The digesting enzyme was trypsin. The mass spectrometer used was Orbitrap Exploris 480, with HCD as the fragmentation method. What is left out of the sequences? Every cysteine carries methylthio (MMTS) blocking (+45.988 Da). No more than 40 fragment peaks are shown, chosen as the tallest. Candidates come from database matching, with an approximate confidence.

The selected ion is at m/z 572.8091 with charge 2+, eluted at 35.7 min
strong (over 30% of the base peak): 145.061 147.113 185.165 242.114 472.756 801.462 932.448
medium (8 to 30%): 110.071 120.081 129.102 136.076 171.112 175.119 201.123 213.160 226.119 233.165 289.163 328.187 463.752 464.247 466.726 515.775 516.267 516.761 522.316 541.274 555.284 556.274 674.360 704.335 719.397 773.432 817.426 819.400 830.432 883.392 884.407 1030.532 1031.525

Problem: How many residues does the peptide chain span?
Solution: 9 residues long.

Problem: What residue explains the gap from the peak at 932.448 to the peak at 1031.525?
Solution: A gap of 99.077 fits valine (V), residue mass 99.068.

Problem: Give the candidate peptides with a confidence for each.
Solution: LVDLYHQEK (strong, 90%)

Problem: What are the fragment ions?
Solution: y7 at 932.448; a2 at 185.165; y1 at 147.113; y8 at 1031.525; y4 at 541.274; y1-H2O at 129.102; imm Y at 136.076; y8^2 at 516.267; y5 at 704.335; b2 at 213.160; imm H at 110.071; b3 at 328.187; y6 at 817.426; y7^2 at 466.726

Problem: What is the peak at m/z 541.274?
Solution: Ion y4 is the peak at m/z 541.274: the last 4 residues (HQEK), charge 1+.

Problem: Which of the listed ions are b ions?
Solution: b2 and b3.